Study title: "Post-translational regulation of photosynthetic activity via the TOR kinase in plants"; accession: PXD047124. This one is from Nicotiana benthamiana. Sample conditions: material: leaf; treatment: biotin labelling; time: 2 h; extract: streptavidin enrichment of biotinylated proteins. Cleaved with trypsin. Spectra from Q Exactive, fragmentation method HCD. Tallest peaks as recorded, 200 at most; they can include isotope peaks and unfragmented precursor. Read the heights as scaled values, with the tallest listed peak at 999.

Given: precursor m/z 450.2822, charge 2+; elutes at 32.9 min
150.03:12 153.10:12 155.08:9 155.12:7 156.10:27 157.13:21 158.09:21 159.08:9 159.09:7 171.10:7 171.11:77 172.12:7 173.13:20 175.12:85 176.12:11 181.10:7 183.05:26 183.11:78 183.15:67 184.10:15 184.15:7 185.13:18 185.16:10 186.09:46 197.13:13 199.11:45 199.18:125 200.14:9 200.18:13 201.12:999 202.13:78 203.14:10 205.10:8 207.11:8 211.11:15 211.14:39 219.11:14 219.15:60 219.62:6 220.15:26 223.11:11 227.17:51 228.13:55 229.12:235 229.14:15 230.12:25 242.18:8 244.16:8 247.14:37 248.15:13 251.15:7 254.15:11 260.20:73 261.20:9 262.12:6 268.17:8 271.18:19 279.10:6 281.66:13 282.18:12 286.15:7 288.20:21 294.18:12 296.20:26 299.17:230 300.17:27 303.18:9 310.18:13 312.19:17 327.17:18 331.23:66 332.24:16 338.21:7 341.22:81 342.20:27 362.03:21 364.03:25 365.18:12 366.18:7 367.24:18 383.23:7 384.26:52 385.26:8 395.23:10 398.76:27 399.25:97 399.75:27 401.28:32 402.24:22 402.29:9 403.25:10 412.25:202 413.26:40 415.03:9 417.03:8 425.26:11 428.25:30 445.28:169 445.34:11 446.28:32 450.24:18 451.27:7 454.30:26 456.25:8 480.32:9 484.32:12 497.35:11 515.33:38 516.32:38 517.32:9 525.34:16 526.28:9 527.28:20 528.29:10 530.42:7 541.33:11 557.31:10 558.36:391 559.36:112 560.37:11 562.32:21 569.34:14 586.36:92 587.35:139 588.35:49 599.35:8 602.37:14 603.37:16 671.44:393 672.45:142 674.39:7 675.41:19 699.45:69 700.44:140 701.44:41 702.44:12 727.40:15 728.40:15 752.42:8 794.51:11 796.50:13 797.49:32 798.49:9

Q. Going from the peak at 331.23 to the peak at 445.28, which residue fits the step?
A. A difference of 114.05 is observed; it matches asparagine (N), residue mass 114.04.

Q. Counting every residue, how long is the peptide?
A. 8 residues in total.

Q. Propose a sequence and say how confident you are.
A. DLIINAIK 0.98

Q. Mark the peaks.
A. int AI-CO at 157.13, int NA-CO at 158.09, int AI at 185.13, int NA at 186.09, int LI-CO at 199.18, int IN-CO at 200.14, int LI-CO iso1 at 200.18, a2 at 201.12, a2 iso1 at 202.13, b2-H2O at 211.11, int LI at 227.17, int IN at 228.13, b2 at 229.12, int IN iso1 at 229.14, b2 iso1 at 230.12, y2-H2O at 242.18, y2 at 260.20, y2 iso1 at 261.20, int INA at 299.17, int INA iso1 at 300.17, y3 at 331.23, y3 iso1 at 332.24, int IIN at 341.22, b3 at 342.20, int IINA at 412.25, int IINA iso1 at 413.26, y4-NH3 at 428.25, y4 at 445.28, y4 iso1 at 446.28, int LIIN at 454.30, y5-NH3 at 541.33, y5 at 558.36, y5 iso1 at 559.36, y5 iso2 at 560.37, y6 at 671.44, y6 iso1 at 672.45